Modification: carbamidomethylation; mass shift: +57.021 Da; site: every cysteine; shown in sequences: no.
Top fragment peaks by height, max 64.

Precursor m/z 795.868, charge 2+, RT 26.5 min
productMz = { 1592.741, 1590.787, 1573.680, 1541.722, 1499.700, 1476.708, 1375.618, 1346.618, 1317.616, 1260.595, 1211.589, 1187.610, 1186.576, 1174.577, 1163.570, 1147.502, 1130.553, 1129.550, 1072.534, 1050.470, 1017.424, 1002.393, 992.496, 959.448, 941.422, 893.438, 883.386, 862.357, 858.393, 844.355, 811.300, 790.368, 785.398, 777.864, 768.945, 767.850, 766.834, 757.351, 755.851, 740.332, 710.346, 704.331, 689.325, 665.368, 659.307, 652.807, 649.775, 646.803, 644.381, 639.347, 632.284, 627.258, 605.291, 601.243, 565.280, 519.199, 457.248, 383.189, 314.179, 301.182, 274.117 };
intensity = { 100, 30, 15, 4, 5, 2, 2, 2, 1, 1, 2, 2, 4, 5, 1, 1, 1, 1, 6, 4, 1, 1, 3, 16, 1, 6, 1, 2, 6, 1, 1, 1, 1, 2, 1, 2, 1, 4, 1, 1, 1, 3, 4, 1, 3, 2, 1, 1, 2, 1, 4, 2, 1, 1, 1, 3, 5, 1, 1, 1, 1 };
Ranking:
* SWMNITTNDAPQGR: 0.99
Modified residues: none; Elemental formula: C66H103N21O23S; Calculated monoisotopic mass: 1589.7256 Da; Matched intensity: 19%; Bonds covered: 7 of 13; Organism: Periconia digitata; Precursor neutral mass: 1589.721 Da; Residues the ladder does not order: S1-W2, N8-A10, P11-R14
Identified fragments: {"274.117": "b2", "457.248": "y4", "519.199": "b4", "632.284": "b5", "659.307": "y12(2+)", "740.332": "y7-NH3", "757.351": "y7", "858.393": "y8", "959.448": "y9", "1072.534": "y10", "1186.576": "y11", "1317.616": "y12"}

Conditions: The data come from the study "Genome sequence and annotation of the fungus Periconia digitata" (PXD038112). The sample under study is from Periconia digitata. Proteomic data were generated to support genome annotation of the fungus Periconia digitata, grown in several liquid media. Mycelium proteins were extracted sequentially with different buffers and analysed by LC-MS/MS. Sample conditions: strain: Y3 (CNCM I-4278); material: mycelium. The peptides come from proteins digested with trypsin. The instrument used was timsTOF Pro.